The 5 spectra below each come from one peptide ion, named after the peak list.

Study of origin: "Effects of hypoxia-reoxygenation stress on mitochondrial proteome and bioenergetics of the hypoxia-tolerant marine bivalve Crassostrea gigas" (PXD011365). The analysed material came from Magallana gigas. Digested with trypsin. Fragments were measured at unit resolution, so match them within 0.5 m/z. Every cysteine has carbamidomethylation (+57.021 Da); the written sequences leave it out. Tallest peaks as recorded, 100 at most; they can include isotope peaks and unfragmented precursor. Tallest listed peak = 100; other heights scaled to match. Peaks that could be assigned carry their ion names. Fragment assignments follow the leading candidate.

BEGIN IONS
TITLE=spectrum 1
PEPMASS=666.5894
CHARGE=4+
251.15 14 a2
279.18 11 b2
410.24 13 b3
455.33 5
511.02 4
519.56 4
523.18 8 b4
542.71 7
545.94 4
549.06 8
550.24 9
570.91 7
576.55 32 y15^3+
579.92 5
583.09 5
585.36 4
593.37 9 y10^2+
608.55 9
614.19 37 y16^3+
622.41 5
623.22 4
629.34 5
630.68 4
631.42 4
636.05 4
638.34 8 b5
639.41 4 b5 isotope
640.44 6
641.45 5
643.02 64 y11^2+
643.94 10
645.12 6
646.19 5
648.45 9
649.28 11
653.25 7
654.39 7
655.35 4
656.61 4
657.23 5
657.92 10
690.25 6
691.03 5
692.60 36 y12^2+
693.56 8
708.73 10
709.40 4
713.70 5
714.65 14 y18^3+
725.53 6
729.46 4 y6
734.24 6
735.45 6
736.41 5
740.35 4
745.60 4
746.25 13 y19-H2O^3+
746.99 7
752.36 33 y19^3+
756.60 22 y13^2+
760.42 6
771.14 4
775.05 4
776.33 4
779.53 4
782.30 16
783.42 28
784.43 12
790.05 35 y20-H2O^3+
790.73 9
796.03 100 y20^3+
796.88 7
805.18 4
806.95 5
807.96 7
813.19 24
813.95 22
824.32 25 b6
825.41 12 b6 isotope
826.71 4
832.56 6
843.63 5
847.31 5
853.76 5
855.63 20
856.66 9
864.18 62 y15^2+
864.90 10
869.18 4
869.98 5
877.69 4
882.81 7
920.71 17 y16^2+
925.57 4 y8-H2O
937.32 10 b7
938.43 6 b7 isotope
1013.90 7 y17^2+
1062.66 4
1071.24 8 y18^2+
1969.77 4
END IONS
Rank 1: DYMIDWITNQVVQNITPDLEKK (confidence 0.99)
Mods: none; Molecular formula: C119H187N29O38S; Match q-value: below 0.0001

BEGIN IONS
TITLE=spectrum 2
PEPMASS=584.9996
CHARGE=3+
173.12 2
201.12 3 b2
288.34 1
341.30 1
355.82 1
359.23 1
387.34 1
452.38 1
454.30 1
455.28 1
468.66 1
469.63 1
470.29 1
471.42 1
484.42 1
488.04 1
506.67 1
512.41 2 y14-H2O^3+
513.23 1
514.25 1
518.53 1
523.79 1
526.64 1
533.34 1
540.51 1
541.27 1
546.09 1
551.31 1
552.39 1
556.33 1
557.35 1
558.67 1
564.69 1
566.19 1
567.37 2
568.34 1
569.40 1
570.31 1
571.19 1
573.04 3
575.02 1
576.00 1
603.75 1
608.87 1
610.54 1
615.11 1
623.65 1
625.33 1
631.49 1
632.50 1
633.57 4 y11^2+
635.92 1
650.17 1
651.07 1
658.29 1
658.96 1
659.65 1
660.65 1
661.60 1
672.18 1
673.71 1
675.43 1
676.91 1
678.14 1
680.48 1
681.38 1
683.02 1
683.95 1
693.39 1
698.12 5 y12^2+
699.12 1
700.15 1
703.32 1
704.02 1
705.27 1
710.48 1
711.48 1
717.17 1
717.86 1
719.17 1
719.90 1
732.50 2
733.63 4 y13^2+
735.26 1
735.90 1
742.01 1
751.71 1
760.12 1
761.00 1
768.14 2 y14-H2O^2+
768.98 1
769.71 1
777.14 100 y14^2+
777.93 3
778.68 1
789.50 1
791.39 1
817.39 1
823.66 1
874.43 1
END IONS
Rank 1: TVSAEVTEILHSVLVR (confidence 0.90)
Mods: none; Molecular formula: C77H133N21O25; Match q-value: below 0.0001

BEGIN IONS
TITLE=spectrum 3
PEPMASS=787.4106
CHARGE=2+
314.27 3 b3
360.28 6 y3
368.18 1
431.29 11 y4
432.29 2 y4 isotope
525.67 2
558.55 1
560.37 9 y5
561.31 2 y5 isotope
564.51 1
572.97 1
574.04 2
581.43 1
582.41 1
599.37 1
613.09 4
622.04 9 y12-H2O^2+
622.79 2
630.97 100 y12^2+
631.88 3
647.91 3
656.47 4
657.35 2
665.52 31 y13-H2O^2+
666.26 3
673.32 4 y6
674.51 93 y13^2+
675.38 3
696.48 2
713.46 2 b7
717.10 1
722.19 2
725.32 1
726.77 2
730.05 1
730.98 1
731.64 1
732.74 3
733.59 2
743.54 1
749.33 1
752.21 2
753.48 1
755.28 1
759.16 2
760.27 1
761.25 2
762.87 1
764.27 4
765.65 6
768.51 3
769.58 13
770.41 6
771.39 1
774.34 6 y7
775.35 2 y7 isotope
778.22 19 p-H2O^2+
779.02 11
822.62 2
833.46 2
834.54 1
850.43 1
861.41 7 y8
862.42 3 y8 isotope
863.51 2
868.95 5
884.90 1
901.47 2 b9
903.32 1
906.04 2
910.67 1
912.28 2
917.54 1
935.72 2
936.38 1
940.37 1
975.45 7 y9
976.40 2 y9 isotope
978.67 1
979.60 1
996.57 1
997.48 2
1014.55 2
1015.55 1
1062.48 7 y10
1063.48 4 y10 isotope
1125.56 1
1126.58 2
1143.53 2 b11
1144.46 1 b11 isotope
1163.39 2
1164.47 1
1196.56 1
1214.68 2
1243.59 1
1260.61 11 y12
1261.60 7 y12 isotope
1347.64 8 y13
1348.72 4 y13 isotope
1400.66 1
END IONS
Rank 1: LLSPTSNSTLEAGQR (confidence 0.99)
Mods: none; Molecular formula: C65H112N20O25; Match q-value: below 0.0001

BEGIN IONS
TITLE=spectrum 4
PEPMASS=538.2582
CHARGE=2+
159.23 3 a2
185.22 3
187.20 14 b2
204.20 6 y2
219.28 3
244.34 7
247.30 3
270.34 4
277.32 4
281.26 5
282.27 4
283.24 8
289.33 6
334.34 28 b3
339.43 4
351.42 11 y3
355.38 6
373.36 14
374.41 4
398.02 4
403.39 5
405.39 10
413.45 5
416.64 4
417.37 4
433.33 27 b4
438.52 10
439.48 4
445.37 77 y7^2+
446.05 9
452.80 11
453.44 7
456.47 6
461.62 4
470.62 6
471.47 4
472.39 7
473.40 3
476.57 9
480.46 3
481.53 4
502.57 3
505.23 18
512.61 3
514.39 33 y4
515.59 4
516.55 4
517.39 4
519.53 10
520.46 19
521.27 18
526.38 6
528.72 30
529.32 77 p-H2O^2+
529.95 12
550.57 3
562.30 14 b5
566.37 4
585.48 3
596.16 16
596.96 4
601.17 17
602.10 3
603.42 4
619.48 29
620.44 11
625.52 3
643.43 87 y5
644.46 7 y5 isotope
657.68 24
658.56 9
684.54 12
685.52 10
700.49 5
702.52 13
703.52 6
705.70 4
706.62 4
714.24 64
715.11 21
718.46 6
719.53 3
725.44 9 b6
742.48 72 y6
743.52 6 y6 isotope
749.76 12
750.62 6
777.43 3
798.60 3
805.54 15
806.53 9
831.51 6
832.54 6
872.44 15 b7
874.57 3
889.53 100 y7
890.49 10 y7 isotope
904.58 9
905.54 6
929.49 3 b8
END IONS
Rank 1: GEFVEYFGK (confidence 0.99)
Mods: none; Molecular formula: C52H70N10O15; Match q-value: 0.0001

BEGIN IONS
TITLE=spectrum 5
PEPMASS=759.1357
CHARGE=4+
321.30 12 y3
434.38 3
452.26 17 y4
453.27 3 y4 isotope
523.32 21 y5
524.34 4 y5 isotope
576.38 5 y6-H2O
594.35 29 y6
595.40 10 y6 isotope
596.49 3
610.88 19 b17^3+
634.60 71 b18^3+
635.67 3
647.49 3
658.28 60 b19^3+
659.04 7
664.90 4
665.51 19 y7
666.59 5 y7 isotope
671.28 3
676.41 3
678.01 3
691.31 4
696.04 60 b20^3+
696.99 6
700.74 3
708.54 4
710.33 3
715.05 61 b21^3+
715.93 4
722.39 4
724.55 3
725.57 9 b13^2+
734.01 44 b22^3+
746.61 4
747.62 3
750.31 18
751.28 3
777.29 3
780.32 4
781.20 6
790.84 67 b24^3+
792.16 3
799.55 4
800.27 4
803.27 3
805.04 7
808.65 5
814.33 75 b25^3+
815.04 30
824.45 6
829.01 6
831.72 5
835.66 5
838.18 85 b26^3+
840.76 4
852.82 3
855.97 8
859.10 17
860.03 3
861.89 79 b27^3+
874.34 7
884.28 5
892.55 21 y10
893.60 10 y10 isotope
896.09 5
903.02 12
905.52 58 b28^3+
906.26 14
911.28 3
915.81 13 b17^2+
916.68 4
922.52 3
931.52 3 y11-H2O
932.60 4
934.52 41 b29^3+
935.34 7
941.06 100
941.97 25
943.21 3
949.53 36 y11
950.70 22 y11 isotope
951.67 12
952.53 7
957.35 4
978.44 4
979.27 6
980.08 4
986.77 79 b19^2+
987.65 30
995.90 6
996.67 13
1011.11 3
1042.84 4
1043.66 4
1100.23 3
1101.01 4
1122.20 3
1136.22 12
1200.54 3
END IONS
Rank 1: IHDTCGVNNLHGMPGILAAIGGAVAAAMSSK (confidence 0.90)
Mods: only the fixed ones; Molecular formula: C128H213N39O40S3; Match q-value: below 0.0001